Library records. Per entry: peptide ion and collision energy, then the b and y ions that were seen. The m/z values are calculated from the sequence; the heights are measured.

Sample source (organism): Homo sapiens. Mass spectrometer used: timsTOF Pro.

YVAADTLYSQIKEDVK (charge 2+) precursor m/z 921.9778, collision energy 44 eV
246.181, 0.24 [y2+]
334.176, 1.00 [b3+]
361.208, 0.36 [y3+]
490.251, 0.71 [y4+]
520.240, 0.27 [b5+]
618.346, 0.81 [y5+]
731.430, 0.59 [y6+]
859.488, 0.42 [y7+]
897.435, 0.71 [b8+]
946.520, 0.78 [y8+]
1109.584, 0.53 [y9+]
1112.526, 0.53 [b10+]
1222.668, 0.26 [y10+]
1323.715, 0.12 [y11+]

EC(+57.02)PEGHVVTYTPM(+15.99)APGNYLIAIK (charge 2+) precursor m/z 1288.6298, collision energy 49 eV
444.318, 0.96 [y4+]
557.402, 1.00 [y5+]
573.197, 0.76 [b5+]
710.256, 0.15 [b6+]
809.325, 0.19 [b7+]
908.393, 0.85 [b8+]
988.583, 0.40 [y9+]
1273.552, 0.19 [b11+]
1303.708, 0.65 [y12+]

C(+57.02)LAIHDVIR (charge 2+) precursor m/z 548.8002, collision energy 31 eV
274.122, 1.00 [b2+]
288.203, 0.51 [y2+]
345.159, 0.91 [b3+]
387.271, 0.35 [y3+]
502.298, 0.50 [y4+]
595.302, 0.47 [b5+]
639.357, 0.43 [y5+]
710.329, 0.39 [b6+]
752.441, 0.50 [y6+]
809.397, 0.33 [b7+]
823.478, 0.67 [y7+]
922.482, 0.46 [b8+]
936.562, 0.46 [y8+]